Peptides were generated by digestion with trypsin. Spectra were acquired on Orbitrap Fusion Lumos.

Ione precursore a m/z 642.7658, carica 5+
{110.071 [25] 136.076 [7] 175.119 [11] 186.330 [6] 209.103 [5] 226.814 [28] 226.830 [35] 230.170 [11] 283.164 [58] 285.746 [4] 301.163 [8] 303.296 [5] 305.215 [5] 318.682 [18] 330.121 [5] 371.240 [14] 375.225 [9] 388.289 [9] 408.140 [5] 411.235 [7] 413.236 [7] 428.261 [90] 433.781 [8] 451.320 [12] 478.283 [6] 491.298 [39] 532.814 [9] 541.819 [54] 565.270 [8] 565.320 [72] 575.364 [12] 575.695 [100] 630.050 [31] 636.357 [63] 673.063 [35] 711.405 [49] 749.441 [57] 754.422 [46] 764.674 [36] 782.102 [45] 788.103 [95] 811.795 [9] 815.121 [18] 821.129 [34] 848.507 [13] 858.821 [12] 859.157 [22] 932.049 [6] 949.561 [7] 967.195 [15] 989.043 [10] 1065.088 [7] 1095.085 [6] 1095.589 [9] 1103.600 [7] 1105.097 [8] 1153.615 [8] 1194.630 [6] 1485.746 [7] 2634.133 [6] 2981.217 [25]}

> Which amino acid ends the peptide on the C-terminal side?
R (arginine).

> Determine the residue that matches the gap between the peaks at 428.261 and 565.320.
A gap of 137.059 fits histidine (H), residue mass 137.059.

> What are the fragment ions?
y_1 +R	175.119
y_3 +PV	371.240
y_4 +G	428.261
y_5 +H	565.320
y_5++	283.164
y_6 +A	636.357
y_6++	318.682
y_7 +L	749.441
y_7++	375.225
y_8 +V	848.507
y_9 +T	949.561
b_2++ +[TMTpro]-EK[TMTpro]	433.781
b_3++ +D	491.298
b_4++ +T	541.819
b_7+++ +PIK[TMTpro]	575.695
b_8+++ +Y	630.050
b_9+++ +E	673.063
b_10+++ +D	711.405
b_11+++ +E	754.422
b_12+++ +T	788.103
b_13+++ +V	821.129
b_14+++ +L	858.821
y_4-NH3	411.235
b_4-H2O++	532.814
int. AH	209.103
int. YED	408.140
immonium H	110.071
immonium Y	136.076
intact tag	305.215
b_14+++ isotope	859.157

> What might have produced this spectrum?
#1 [TMTpro]-EK[TMTpro]DTPIK[TMTpro]YEDETVLAHGPVR: confident, 99%

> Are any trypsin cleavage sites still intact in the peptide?
Yes, 2: after K2 and K7.

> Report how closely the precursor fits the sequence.
The m/z should be 642.7655 in theory, so the error is +0.4 ppm.

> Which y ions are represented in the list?
y1, y3, y4, y5, y6, y7, y8 and y9.

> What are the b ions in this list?
b2, b3, b4, b7, b8, b9, b10, b11, b12, b13 and b14.